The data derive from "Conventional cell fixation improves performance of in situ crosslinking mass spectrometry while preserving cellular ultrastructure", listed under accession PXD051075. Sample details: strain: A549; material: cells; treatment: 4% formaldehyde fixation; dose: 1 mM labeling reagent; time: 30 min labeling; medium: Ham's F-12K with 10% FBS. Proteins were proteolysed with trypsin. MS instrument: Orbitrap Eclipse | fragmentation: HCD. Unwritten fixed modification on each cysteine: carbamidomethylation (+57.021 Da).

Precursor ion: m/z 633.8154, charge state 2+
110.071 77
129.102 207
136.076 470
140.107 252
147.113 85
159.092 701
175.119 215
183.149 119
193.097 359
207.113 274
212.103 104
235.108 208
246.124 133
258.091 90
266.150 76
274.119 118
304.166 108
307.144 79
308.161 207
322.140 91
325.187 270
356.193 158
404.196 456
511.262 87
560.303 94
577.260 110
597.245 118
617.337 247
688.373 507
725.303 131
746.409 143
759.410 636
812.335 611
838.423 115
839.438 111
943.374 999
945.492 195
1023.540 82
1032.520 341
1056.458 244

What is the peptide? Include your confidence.
YASWAASQINR (0.99)

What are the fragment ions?
175.119 [y1 +R], 617.337 [y5], 688.373 [y6 +A], 759.410 [y7 +A], 945.492 [y8 +W], 1032.520 [y9 +S], 235.108 [b2 +YA], 322.140 [b3 +S], 207.113 [a2], 246.124 [int. SW-CO], 274.119 [int. SW], 356.193 [int. QIN], 136.076 [imm Y], 159.092 [imm W]
Likely also present: NPIMSQCFDR (2+, m/z 634.28): 212.103 [b2], 325.187 [b3], 597.245 [y4], 725.303 [y5], 812.335 [y6], 943.374 [y7], 1056.458 [y8]